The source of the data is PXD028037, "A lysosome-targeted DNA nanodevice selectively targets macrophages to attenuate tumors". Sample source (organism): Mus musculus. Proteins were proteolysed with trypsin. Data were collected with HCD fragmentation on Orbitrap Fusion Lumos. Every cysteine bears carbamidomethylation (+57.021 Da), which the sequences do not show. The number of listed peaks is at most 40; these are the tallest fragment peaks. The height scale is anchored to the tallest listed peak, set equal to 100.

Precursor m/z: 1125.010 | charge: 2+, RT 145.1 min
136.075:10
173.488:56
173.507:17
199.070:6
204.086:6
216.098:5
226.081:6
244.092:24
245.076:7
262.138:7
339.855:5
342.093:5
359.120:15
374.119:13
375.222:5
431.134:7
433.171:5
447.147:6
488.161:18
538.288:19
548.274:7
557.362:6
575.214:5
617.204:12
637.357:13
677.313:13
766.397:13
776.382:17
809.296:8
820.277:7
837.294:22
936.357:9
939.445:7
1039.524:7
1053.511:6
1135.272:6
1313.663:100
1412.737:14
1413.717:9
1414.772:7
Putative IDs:
* NEDEEGYVPTSYVEVYLDK [firm]
Elemental formula: C100H145N21O38
Backbone bonds with an ion: 11 of 18
Protein: Formin-binding protein 1 (Fnbp1, Q80TY0)
Organism: Mus musculus
Assigned peaks:
136.075:10 immonium Y
173.488:56 unassigned
173.507:17 unassigned
199.070:6 unassigned
204.086:6 unassigned
216.098:5 a2
226.081:6 b2-H2O
244.092:24 b2
245.076:7 internal ED
262.138:7 y2
339.855:5 unassigned
342.093:5 b3-NH3
359.120:15 b3
374.119:13 internal EDE
375.222:5 y3
431.134:7 unassigned
433.171:5 unassigned
447.147:6 unassigned
488.161:18 b4
538.288:19 y4
548.274:7 internal PTSYV
557.362:6 unassigned
575.214:5 unassigned
617.204:12 b5
637.357:13 y5
677.313:13 internal PTSYVE
766.397:13 y6
776.382:17 unassigned
809.296:8 a7
820.277:7 unassigned
837.294:22 b7
936.357:9 b8
939.445:7 unassigned
1039.524:7 unassigned
1053.511:6 unassigned
1135.272:6 unassigned
1313.663:100 y11
1412.737:14 y12
1413.717:9 unassigned
1414.772:7 unassigned